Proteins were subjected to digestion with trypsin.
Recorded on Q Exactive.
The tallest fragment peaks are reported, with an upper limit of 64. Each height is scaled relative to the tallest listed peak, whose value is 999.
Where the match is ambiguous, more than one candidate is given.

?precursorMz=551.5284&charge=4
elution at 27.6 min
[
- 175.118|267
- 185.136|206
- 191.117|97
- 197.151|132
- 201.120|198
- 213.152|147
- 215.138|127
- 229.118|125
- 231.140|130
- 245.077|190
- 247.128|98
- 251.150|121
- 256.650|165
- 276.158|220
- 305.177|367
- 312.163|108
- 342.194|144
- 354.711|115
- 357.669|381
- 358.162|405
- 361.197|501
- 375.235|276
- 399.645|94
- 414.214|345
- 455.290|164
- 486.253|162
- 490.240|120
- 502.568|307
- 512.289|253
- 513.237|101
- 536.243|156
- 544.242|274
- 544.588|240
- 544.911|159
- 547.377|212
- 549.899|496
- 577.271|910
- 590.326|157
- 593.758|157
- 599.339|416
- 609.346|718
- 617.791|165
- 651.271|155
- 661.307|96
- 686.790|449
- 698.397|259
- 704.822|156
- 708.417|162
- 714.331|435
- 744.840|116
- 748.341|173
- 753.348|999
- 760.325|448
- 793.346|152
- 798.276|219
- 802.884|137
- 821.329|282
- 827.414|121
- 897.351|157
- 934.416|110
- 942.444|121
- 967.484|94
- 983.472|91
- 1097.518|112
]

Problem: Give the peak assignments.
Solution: 175.118 (y1) | 375.235 (y3) | 512.289 (y4) | 256.650 (y4^2+) | 609.346 (y5) | 305.177 (y5^2+) | 708.417 (y6) | 354.711 (y6^2+) | 983.472 (y8) | 1097.518 (y9) | 617.791 (y10^2+) | 661.307 (y11^2+) | 704.822 (y12^2+) | 753.348 (y13^2+) | 502.568 (y13^3+) | 802.884 (y14^2+) | 486.253 (b4) | 599.339 (b5) | 748.341 (b13^2+) | 744.840 (y13-NH3^2+) | 358.162 (LED internal)

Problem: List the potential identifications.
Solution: KLEDIVPSSHNC(cam)DVPHVTR
Match confidence: 0.99

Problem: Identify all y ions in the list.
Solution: y1, y3, y4, y5, y6, y8, y9, y10, y11, y12, y13 and y14.

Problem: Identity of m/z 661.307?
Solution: At m/z 661.307 the ion is y11^2+, which denotes the last 11 residues (SHNCDVPHVTR), charge 2+.

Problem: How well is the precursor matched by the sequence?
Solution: Against the calculated m/z of 551.5286, the error is -0.3 ppm.

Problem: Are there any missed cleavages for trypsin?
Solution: Missed after K1; count 1.